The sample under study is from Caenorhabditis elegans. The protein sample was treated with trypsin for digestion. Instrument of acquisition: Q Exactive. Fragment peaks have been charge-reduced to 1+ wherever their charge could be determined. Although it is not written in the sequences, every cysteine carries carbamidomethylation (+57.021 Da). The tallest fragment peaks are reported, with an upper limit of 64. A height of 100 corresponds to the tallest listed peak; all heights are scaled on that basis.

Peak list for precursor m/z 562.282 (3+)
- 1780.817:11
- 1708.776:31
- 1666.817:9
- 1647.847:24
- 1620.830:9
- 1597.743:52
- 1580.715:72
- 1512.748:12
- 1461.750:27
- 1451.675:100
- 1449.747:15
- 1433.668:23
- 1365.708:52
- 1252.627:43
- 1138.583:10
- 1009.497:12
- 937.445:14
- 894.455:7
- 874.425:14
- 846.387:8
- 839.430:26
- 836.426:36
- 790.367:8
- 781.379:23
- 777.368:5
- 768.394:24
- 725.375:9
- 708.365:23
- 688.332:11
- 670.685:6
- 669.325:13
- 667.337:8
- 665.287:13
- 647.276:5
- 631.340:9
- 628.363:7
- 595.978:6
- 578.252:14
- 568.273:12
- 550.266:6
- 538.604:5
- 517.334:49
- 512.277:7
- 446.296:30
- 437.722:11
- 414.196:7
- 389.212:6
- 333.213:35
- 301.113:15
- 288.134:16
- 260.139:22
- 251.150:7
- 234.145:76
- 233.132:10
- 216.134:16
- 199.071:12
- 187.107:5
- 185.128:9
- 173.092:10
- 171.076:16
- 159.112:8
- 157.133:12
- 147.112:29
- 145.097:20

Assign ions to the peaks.
y1 (147.112); y3 (389.212); y5 (631.340); y6 (768.394); y7 (839.430); y9 2+ (512.277); y10 (1138.583); y11 (1252.627); y12 (1365.708); y13 (1512.748); y14 3+ (538.604); b2 (173.092); a2 (145.097); internal NDA (301.113); internal LNDA (414.196)

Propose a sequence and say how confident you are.
ATM[Oxidation]LNDAIAHLENQK
Confidence: 99%